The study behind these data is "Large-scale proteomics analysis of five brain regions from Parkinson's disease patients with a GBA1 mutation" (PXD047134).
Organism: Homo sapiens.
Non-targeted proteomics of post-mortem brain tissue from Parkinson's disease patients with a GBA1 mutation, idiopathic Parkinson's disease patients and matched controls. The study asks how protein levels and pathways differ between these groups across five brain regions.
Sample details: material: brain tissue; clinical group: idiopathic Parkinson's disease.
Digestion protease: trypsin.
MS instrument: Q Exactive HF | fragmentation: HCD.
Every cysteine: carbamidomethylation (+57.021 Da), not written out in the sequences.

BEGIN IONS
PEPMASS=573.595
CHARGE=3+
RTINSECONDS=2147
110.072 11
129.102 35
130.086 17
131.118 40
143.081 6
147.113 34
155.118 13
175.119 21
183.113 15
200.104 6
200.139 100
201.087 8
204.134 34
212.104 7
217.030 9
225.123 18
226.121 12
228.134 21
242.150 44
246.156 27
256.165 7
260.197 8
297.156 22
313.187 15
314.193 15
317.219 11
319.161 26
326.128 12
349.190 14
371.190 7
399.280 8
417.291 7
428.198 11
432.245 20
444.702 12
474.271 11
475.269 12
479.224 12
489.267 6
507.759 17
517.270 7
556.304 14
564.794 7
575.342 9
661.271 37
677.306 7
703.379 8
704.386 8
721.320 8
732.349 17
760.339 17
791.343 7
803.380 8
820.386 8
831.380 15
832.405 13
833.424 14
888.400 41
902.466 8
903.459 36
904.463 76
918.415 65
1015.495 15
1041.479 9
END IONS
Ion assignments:
y1 +R 175.119
y2 +A 246.156
y5 +GVD 517.270
y6 +C 677.306
y7 +N 791.343
y8 +P 888.400
y8++ 444.702
b5 661.271
b6 +V 760.339
b7 +A 831.380
y10-NH3 1041.479
a6 732.349
a7 803.380
Rank 1: RCETNVAPNCGVDAR
Confidence in the match: 0.99
Other possibilities: nothing close
PTMs: only the fixed ones
Formula: C66H111N25O25S2
Intensity explained: 19%
Cleavages seen: 8 of 14
Observed mass: 1717.763 Da
Looks chimeric with: GMHVCEDAVK [z=2] - y1 147.113, y3 317.219, b3 326.128, y4 432.245, y6 721.320, y7 820.386